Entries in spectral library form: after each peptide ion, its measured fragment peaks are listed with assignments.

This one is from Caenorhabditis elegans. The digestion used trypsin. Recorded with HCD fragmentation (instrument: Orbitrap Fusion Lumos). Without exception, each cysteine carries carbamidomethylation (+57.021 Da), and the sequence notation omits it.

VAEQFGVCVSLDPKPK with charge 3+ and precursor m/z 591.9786
120.081 17 F immonium
129.103 16 y(1)-H2O
136.077 19
143.119 20 a(2)
147.113 14 y(1)
171.113 23 b(2)
175.120 19
185.166 16
187.145 21
205.065 22
226.156 26 y(2)-H2O
235.145 13
244.167 38 y(2)
258.111 12 internal-EQ
263.141 14
345.227 19
469.317 100 y(4)
508.291 42
537.319 15
584.346 20 y(5)
600.330 12 y(11)++
697.430 21 y(6)
700.367 40
724.348 19
731.372 12 b(7)
735.358 16
784.460 59 y(7)
784.893 25
806.436 16
854.486 21
855.493 22
883.534 24 y(8)
925.464 16
969.455 22
970.511 12
1043.562 40 y(9)
1142.570 18
1144.562 17
1199.664 20 y(11)
1346.716 14 y(12)
ID confidence: near certain, 99%

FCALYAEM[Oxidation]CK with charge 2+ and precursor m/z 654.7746
110.072 21
120.081 72 F immonium
129.103 29 y(1)-H2O
136.077 29 Y immonium
148.064 18
165.103 74
175.120 18
178.252 18
180.103 37
217.098 41
232.076 23
261.128 33
280.111 17 a(2)
288.136 78
291.083 17
307.145 26 y(2)
308.108 62 b(2)
379.147 75 b(3)
454.184 23 y(3)
583.221 21 y(4)
590.264 24 y(5)-CH4SO
753.318 30
754.325 37
801.446 26
807.406 100
817.323 45 y(6)
818.331 60
866.440 23
867.424 21
878.436 44
890.454 42
930.419 31 y(7)
931.418 33 y(7) M+1
937.445 33
961.500 31
1001.455 51 y(8)
1002.448 58
1015.508 51
1016.499 44
1052.540 33
ID confidence: near certain, 99%

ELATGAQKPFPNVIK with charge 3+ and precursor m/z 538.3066
129.103 13 y(1)-H2O
136.076 13
145.098 7 internal-AT-CO
147.114 10 y(1)
166.054 13
173.093 10 internal-AT
175.120 11
197.129 32
201.125 9
215.140 75 a(2)
225.125 15 b(2)-H2O
229.120 8
239.152 7
240.136 12
243.135 33 b(2)
260.198 9 y(2)
279.138 9
311.173 8 internal-PNV
397.210 6 b(4)-H2O
403.232 8
408.221 7
472.326 6
504.280 20
520.273 6
527.310 6 y(9)-NH3++
555.294 6 internal-PFPNV
570.365 28 y(5)
571.353 12
599.855 35 y(11)++
605.329 45
650.378 24 y(12)++
684.349 11
685.897 29 y(13)++
702.346 15
720.355 100
787.401 6
797.437 12
814.485 78 y(7)
833.440 63
942.582 14 y(8)
ID confidence: near certain, 99%

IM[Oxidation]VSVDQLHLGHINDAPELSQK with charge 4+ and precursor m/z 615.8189
136.076 19
147.113 19 y(1)
178.242 25
180.102 83
219.117 33
227.176 15
261.128 49 b(2)
300.156 40
351.197 29 y(6)++
362.204 18 y(3)
475.290 21 y(4)
542.291 16
542.623 18
563.956 17
600.071 16
607.317 17
654.833 18 y(12)++
701.033 28 y(19)+++
701.383 100 y(6)
714.869 16
717.437 21
734.058 14 y(20)+++
734.382 23
762.377 16
772.420 28 y(7)
779.904 32 y(14)++
831.461 49
832.463 89
834.425 15
836.446 17 y(15)++
836.946 24 y(15)++ M+1
887.454 15 y(8)
892.472 16
905.460 33
930.532 16
931.530 56
957.992 33 y(17)++
1001.492 33 y(9)
1004.516 19
1051.039 42 y(19)++
ID confidence: near certain, 99%